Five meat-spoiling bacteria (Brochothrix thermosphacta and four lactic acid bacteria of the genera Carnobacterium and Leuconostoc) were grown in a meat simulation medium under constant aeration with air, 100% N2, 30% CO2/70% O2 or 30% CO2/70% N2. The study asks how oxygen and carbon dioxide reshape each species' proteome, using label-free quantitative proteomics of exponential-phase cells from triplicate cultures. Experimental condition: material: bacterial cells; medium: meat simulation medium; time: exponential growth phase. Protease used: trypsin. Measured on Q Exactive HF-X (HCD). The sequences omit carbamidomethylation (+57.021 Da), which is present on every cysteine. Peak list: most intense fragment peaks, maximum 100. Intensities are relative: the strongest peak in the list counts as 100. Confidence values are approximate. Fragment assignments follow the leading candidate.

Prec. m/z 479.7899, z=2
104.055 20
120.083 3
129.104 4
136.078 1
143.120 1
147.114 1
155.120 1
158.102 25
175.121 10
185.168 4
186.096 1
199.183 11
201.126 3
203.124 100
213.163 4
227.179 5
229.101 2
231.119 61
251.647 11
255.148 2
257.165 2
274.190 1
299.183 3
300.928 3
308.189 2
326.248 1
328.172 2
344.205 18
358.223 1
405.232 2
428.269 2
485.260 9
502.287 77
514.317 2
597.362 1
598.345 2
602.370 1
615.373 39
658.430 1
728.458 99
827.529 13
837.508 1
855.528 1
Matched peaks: 175.12 [y1], 274.19 [y2], 405.23 [y3], 502.29 [y4], 251.65 [y4^2], 615.37 [y5], 308.19 [y5^2], 728.46 [y6], 827.53 [y7], 231.12 [b2], 344.21 [b3], 257.17 [y2-17], 485.26 [y4-17], 598.35 [y5-17], 203.12 [a2], 185.17 [internal VI-28], 199.18 [internal IL-28], 213.16 [internal VI], 227.18 [internal IL], 229.10 [internal PM], 326.25 [internal VIL], 328.17 [internal PMV], 104.06 [immonium M]
Peptide: MVILPMVR (firm)
Mods: none
Elemental formula: C43H79N11O9S2
Precursor error: +15.5 ppm
Explained intensity: 90%
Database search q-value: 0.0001
Neutral mass: 957.565 Da